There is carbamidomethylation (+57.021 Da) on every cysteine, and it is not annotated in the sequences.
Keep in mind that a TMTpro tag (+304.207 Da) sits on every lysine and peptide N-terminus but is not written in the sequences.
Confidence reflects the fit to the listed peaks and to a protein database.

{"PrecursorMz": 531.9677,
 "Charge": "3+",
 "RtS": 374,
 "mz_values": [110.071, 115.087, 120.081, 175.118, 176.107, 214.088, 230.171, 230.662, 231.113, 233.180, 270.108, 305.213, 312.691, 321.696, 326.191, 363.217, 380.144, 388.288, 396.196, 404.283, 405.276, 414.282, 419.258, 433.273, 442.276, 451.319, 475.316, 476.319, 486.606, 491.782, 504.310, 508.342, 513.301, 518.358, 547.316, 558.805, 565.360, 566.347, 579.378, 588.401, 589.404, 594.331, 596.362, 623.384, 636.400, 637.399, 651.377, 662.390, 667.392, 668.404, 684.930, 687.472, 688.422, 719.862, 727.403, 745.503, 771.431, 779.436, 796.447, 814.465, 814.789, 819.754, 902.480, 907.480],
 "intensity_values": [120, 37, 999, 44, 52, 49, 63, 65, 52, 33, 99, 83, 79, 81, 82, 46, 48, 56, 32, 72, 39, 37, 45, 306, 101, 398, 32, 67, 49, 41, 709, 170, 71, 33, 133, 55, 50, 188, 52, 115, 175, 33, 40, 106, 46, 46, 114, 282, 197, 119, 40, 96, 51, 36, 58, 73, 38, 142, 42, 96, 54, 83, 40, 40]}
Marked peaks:
mz,ion
175.118,y1 +R
547.316,y5
442.276,b1 +H
321.696,b3++ +LS
771.431,b4 +E
312.691,b3-H2O++
558.805,b7-H2O++
110.071,Imm-H
305.213,tag ion
Proposed sequence: HLSEYISTALR - 0.90
PTMs: only the fixed ones
Molecular formula: C65[13C]7H117N17[15N]2O21
Precursor error: -2.1 ppm
Cleavages seen: 5 of 10
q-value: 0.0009
Protein match: RUN domain-containing protein 3B (RUNDC3B, Q96NL0)
Organism: Homo sapiens
Neutral mass: 1592.881 Da

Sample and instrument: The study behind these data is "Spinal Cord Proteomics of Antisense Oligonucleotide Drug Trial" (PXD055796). The material is from Homo sapiens. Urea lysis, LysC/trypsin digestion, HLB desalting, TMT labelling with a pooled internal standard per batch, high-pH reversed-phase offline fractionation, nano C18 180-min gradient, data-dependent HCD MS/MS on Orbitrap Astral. Sample conditions: run type: fraction series; material: spinal cord tissue; extract: high-pH reversed-phase peptide fraction; fraction: 06. Digestion enzyme: trypsin. These are HCD spectra acquired on Orbitrap Astral.